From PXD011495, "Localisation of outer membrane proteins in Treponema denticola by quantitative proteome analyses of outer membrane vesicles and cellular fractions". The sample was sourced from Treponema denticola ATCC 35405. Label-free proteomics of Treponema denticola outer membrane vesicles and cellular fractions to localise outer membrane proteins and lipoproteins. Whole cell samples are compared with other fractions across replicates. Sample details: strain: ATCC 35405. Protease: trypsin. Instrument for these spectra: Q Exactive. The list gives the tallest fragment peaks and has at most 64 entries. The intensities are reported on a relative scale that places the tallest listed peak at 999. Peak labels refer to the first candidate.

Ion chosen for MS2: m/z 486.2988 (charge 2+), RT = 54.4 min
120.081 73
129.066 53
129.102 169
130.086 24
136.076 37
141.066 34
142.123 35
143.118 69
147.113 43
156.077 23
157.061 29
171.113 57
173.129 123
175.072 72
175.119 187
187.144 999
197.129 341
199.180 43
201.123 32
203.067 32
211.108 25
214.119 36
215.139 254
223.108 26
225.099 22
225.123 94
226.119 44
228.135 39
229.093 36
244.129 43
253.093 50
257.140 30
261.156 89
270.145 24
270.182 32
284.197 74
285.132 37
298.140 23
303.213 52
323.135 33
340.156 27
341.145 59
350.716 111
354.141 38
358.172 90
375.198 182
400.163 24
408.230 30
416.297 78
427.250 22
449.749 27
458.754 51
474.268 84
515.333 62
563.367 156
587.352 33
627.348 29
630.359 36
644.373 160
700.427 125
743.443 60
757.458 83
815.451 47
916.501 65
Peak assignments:
mz,ion
129.102,y1-H2O+
130.086,y1-NH3+
143.118,int IG-CO
147.113,y1+
171.113,int IG
187.144,a2+
197.129,b2-H2O+
214.119,int VN
215.139,b2+
229.093,int NN
244.129,y2-NH3+
261.156,y2+
270.182,int GLV
284.197,int LIG
358.172,y3-NH3+
375.198,y3+
474.268,y4+
587.352,y5+
627.348,y6-NH3+
644.373,y6+
757.458,y7+
Best candidate: TLIGLVNNK (99%)
Molecular formula: C43H78N12O13; Calculated monoisotopic mass: 970.5811 Da; Precursor mass error: +2.0 ppm; Matched intensity: 56%; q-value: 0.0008; Protein match: ATP-dependent 6-phosphofructokinase (pfk, Q73RM4); Protein's organism: Treponema denticola; Observed mass: 970.583 Da; Order not shown by the fragments: T1-L2